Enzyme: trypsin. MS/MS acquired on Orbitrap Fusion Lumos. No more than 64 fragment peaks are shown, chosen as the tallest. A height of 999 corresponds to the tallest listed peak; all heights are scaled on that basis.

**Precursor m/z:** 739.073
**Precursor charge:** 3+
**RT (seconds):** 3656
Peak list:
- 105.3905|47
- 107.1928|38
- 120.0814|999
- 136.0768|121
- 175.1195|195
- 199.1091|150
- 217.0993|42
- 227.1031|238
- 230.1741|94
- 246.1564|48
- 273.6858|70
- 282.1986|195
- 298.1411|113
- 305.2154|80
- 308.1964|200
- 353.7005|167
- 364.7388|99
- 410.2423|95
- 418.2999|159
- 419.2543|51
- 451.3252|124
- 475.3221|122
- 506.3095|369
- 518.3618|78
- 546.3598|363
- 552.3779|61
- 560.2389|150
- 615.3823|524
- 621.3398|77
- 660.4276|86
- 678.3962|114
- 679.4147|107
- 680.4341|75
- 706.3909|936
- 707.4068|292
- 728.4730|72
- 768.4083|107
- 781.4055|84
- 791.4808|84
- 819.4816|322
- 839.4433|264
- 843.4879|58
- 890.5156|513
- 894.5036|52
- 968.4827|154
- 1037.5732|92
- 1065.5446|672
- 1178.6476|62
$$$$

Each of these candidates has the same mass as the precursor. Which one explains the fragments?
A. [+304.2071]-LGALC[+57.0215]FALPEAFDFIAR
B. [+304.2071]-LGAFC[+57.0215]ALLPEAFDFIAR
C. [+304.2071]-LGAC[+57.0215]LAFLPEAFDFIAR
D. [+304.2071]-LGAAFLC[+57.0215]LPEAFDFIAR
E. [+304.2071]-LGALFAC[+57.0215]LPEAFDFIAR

C, namely [+304.2071]-LGAC[+57.0215]LAFLPEAFDFIAR. How many b and y ions match? 13 for A, 12 for B, 15 for C, 12 for D and 12 for E.

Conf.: 0.99
Explained peaks: 120.0814 [imm(F)]; 706.3909 [b4]; 1065.5446 [y9]; 890.5156 [b6]; 506.3095 [y4]; 546.3598 [b3]; 819.4816 [b5]; 839.4433 [y7]; 227.1031 [PE internal]; 175.1195 [y1]; 418.2999 [b1]; 968.4827 [y8]; 199.1091 [PE-CO internal]; 560.2389 [PEAFD internal]; 475.3221 [b2]; 678.3962 [a4]; 298.1411 [PEA internal]; 768.4083 [y6]; 1037.5732 [b7]; 791.4808 [a5]; 305.2154 [intact tag]; 518.3618 [a3]; 621.3398 [y5]; 246.1564 [y2]